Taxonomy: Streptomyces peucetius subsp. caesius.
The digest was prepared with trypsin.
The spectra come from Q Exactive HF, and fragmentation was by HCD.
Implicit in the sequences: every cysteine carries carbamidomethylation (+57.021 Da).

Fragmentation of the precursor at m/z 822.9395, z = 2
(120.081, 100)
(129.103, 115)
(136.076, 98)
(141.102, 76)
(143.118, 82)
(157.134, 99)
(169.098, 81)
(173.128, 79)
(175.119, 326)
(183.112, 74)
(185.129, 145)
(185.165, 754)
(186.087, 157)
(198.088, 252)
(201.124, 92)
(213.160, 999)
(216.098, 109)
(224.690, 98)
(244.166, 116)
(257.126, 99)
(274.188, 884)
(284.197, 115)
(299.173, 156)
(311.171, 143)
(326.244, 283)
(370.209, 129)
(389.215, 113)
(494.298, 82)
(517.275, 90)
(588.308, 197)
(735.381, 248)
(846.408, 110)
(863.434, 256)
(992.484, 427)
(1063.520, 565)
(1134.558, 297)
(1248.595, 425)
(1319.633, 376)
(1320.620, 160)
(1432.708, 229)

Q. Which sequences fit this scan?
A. IVLANAAEQFAQDVR, probability 0.99

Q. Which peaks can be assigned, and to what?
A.
* 213.160 = b2
* 274.188 = y2
* 185.165 = a2
* 1063.520 = y9
* 992.484 = y8
* 1248.595 = y11
* 1319.633 = y12
* 175.119 = y1
* 1134.558 = y10
* 326.244 = b3
* 863.434 = y7
* 735.381 = y6
* 1432.708 = y13
* 588.308 = y5
* 186.087 = int(AN)
* 299.173 = int(LAN)
* 185.129 = int(LA)
* 370.209 = int(LANA)
* 284.197 = int(VLA)
* 389.215 = y3
* 846.408 = y7-NH3
* 120.081 = imm(F)
* 157.134 = int(LA-CO)
* 257.126 = int(ANA)
* 517.275 = y4
* 494.298 = b5-NH3

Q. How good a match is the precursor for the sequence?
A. The expected m/z is 822.9388, making the error +0.8 ppm.

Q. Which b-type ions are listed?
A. b2 and b3.